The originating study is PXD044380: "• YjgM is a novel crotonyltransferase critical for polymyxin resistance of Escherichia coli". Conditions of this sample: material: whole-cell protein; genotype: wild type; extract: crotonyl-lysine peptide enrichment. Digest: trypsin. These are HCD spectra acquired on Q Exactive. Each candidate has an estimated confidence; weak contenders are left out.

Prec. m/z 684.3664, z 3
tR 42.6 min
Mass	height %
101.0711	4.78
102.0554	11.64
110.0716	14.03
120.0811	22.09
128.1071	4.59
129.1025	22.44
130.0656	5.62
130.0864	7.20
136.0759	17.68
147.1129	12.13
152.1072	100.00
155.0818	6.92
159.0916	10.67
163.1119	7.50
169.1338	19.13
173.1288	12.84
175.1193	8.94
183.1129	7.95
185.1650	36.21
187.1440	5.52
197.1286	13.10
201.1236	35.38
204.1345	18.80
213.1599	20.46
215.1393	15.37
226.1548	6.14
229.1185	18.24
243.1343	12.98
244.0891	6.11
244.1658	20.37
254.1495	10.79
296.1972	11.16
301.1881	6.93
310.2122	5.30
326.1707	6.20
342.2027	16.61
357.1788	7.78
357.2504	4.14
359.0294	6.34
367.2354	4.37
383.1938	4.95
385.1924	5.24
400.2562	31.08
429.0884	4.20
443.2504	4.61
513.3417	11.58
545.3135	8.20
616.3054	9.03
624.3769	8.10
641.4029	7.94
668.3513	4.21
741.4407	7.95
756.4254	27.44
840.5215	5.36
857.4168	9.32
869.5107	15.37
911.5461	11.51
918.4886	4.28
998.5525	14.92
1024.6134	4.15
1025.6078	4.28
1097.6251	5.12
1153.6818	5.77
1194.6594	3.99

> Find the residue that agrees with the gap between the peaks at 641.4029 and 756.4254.
Difference 115.0225, in line with aspartate (D) (residue mass 115.0269).

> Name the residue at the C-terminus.
It is lysine (K).

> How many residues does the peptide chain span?
18 residues long.

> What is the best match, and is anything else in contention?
{"VTIEGWNGPVEIDQIK[+68.0262]GK": "99%"}

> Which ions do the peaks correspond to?
147.1129 [y1], 204.1345 [y2], 400.2562 [y3], 513.3417 [y4], 641.4029 [y5], 756.4254 [y6], 869.5107 [y7], 998.5525 [y8], 1097.6251 [y9], 201.1236 [b2], 443.2504 [b4], 857.4168 [b8], 129.1025 [y1-H2O], 130.0864 [y1-NH3], 624.3769 [y5-NH3], 183.1129 [b2-H2O], 296.1972 [b3-H2O], 173.1288 [a2], 254.1495 [GPV internal], 326.1707 [PVE internal], 342.2027 [VEI internal], 357.1788 [IDQ internal], 367.2354 [IK[+68.0262]G internal], 383.1938 [GPVE internal], 101.0711 [Q immonium], 102.0554 [E immonium], 159.0916 [W immonium]

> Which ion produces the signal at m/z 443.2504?
That's b4 at m/z 443.2504, in other words the first 4 residues (VTIE), charge 1+.

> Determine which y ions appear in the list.
y1, y2, y3, y4, y5, y6, y7, y8 and y9.

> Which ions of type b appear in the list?
b2, b4 and b8.